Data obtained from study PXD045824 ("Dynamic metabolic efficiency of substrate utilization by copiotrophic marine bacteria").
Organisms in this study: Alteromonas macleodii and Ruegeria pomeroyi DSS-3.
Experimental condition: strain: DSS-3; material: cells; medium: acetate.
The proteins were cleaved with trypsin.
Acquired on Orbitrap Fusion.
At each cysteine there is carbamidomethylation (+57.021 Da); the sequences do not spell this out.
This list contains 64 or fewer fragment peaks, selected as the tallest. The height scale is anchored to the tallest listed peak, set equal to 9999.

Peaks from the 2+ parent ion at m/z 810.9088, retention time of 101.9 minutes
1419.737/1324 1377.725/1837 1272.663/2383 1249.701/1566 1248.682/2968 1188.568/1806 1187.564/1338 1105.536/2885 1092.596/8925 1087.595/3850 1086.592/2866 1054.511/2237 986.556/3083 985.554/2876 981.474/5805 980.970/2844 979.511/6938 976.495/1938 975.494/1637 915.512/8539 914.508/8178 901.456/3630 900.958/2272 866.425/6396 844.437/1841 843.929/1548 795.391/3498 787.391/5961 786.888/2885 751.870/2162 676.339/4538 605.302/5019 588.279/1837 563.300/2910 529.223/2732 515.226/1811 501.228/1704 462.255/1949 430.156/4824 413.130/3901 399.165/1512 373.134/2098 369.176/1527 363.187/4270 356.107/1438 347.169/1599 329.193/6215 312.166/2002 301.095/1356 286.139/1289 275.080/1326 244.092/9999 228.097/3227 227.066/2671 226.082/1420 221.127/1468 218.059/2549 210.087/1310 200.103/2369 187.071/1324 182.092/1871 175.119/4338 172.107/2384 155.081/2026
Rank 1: DQEGVILATMTVTDK
Confidence in the match: 0.99
Formula: C68H117N17O26S; Monoisotopic mass: 1619.8076 Da; Share of listed intensity explained: 36%; Bond coverage: 10 of 14; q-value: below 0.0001; Protein's organism: Ruegeria pomeroyi; Order not fixed by the main ion series: D1-Q2, T9-M10, T13-K15
Peak assignments:
  244.092 b2+
  1092.596 y10+
  979.511 y9+
  866.425 y8+
  430.156 b4+
  363.187 y3+
  413.130 b4-NH3+
  795.391 y7+
  1248.682 y12+
  563.300 y5+
  529.223 b5+
  227.066 b2-NH3+
  373.134 b3+
  462.255 y4+
  1377.725 y13+
  501.228 a5+
  356.107 b3-NH3+
  226.082 b2-H2O+
  286.139 internal EGV
Likely also present: QAFNATAPVLPGFER (2+), giving y1+ 175.119, b2+ 200.103, b3+ 347.169, y5+ 605.302, y8+ 914.508, y10+ 1086.592